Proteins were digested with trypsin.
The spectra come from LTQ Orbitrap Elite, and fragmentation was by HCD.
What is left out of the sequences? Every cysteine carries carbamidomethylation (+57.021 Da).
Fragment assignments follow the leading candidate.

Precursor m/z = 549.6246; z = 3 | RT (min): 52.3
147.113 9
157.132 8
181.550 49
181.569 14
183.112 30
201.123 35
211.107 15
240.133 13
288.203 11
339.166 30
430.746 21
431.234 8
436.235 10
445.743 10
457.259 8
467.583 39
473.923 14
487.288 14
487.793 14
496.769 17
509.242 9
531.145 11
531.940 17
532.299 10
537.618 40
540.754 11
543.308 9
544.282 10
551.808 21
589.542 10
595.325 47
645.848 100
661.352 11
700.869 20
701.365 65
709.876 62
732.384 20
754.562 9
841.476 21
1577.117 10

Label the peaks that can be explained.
{"147.113": "y(1)", "661.352": "y(6)", "732.384": "y(7)", "430.746": "y(8)²⁺", "487.288": "y(9)²⁺", "551.808": "y(10)²⁺", "595.325": "y(11)²⁺", "645.848": "y(12)²⁺", "709.876": "y(13)²⁺", "700.869": "y(13)-H2O²⁺", "701.365": "y(13)-NH3²⁺", "211.107": "b(2)-H2O", "339.166": "b(3)-H2O", "201.123": "a(2)", "487.793": "y(9)²⁺ isotope"}

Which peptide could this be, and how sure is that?
EVQTSELKAEVASQK, probability 0.99

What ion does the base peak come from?
You are looking at y(12)²⁺ at m/z 645.848, which corresponds to the last 12 residues (TSELKAEVASQK), charge 2+.

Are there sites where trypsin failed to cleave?
1 left uncut: after K8.